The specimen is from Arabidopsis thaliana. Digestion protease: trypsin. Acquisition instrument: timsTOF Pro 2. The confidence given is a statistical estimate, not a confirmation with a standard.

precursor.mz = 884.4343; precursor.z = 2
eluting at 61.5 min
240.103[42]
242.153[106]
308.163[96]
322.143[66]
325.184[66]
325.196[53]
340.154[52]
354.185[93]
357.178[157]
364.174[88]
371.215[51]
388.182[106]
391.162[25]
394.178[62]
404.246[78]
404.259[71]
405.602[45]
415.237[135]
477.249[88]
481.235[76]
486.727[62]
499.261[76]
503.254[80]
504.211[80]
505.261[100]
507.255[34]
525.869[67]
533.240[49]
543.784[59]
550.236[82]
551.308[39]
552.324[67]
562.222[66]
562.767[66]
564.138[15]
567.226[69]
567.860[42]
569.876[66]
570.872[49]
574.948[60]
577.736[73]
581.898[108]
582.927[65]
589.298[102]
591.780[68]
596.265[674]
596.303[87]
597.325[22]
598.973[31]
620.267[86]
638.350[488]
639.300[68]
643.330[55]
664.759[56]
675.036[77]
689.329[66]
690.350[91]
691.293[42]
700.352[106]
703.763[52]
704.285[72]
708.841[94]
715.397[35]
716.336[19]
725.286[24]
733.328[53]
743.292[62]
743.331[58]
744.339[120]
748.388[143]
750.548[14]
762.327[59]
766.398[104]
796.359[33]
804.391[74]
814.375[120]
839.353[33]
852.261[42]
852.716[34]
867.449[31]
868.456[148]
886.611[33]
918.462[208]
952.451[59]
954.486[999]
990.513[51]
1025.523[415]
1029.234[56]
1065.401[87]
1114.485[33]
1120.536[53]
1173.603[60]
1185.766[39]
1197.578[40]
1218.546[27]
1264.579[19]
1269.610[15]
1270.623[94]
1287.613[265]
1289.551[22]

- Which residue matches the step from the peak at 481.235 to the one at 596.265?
  The gap amounts to 115.030; the matching residue is aspartate (D) at residue mass 115.027.

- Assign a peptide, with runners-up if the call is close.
  [Gln->pyro-Glu]-QQIQDFASTQSFSLGK 0.99

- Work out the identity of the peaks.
  a3 325.184; internal-ASTQ 388.182; y4 404.246; b4 481.235; y5 551.308; b5 596.265; y6 638.350; b6 743.331; y7-H2O 748.388; y7 766.398; b7-H2O 796.359; b7 814.375; y8 867.449; y9 954.486; y10 1025.523; y12-H2O 1269.610; y12 1287.613

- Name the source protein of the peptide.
  Replication factor C subunit 5 (RFC5, Q9CAQ8), residues 121 to 136; it is shared, with other genes numbering 1.